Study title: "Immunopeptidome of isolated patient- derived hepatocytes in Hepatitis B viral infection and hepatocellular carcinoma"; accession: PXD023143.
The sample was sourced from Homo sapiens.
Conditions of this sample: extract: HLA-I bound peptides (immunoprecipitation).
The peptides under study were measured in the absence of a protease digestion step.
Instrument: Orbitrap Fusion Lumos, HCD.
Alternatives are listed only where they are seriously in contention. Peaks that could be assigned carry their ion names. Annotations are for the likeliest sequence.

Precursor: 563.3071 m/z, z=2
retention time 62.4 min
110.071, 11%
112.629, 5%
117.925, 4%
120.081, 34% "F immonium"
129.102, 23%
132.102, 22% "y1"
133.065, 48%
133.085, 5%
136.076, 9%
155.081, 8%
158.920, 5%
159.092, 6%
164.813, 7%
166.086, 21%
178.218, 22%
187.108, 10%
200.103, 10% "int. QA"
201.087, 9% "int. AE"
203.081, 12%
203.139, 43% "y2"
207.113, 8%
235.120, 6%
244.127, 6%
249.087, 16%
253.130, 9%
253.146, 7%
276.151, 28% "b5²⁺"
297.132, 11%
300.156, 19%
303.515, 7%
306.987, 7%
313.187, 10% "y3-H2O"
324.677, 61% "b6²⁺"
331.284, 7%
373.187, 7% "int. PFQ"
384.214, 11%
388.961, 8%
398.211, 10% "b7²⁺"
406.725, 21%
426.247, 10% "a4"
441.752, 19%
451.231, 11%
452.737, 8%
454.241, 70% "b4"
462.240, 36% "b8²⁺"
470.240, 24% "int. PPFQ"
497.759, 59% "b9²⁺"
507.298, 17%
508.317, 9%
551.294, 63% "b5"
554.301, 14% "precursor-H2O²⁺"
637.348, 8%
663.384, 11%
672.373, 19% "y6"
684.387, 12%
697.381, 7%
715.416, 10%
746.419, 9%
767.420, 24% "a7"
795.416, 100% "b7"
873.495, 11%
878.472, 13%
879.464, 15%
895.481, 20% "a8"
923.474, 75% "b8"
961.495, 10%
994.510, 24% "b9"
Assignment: RPAEPPFQAL [0.99]
Molecular formula: C52H80N14O14
Intensity explained: 60%
Bond coverage: 6 of 9
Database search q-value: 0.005
From protein: Uncharacterized protein C2orf72 (C2orf72, A6NCS6)
Observed mass: 1124.600 Da